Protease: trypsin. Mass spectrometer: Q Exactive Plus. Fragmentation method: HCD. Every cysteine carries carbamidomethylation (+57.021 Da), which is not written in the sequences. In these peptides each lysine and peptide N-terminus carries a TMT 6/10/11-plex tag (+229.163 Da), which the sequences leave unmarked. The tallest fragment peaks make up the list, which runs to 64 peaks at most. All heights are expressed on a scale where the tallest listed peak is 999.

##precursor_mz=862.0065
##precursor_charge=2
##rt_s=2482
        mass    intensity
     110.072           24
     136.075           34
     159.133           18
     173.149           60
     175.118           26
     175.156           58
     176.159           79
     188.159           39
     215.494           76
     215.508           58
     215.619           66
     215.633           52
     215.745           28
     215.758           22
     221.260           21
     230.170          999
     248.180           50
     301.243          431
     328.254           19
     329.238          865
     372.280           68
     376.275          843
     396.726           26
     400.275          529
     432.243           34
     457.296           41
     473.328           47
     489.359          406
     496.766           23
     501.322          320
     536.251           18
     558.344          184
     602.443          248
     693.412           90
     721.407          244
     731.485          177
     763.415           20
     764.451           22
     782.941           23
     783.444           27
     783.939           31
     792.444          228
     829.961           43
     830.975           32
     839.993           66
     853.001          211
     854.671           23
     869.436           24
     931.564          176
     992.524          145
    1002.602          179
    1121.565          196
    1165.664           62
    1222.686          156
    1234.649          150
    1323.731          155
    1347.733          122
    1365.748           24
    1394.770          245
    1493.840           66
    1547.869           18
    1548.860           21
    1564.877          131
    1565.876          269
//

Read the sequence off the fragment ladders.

Precursor: m/z 862.0065; charge: 2+; neutral mass: 1721.998 Da.

The y-ion series, read from the C-terminus, with a start of 19.018 (water plus a proton):
y1 376.275: +357.257 = K(+229.16)
y2 489.359: +113.084 = L/I
y3 602.443: +113.084 = L/I
y4 731.485: +129.042 = E
y6 931.564: +200.079 = perhaps A + E (order unknown)
y7 1002.602: +71.038 = A
y8 1165.664: +163.062 = Y
y9 1222.686: +57.022 = G
y10 1323.731: +101.045 = T
y11 1394.770: +71.039 = A
From the final y ion to the whole peptide (MH+): 328.24 = V with the terminal +229.16

Reading the b ions from the N-terminus, with a proton (1.007) as the start:
b1 329.238: +328.231 = V with the terminal +229.16
b2 400.275: +71.037 = A
b3 501.322: +101.047 = T
b4 558.344: +57.022 = G
b5 721.407: +163.063 = Y
b6 792.444: +71.037 = A
b8 992.524: +200.080 = perhaps A + E (order unknown)
b9 1121.565: +129.041 = E
b10 1234.649: +113.084 = L/I
b11 1347.733: +113.084 = L/I
What remains between the final b ion and the whole peptide (MH+, less water)? 357.26 = K(+229.16)

So far the sequence reads VATGYA[200.080 Da]ELLK, with masses in place of the unread parts. Leu and Ile weigh the same, so both are written L.

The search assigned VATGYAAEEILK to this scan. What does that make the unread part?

- AE: calculated 200.080, observed 200.080
Total: 1721.997 Da calculated, 1721.998 Da from the precursor.

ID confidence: 0.99
Identified fragments: 136.075: imm(Y), 230.170: intact tag, 301.243: a1, 329.238: b1, 372.280: a2, 376.275: y1, 400.275: b2, 473.328: a3, 489.359: y2, 501.322: b3, 558.344: b4, 602.443: y3, 693.412: a5, 721.407: b5, 731.485: y4, 764.451: a6, 792.444: b6, 853.001: parent-H2O 2+, 931.564: y6, 992.524: b8, 1002.602: y7, 1121.565: b9, 1165.664: y8, 1222.686: y9, 1234.649: b10, 1323.731: y10, 1347.733: b11, 1394.770: y11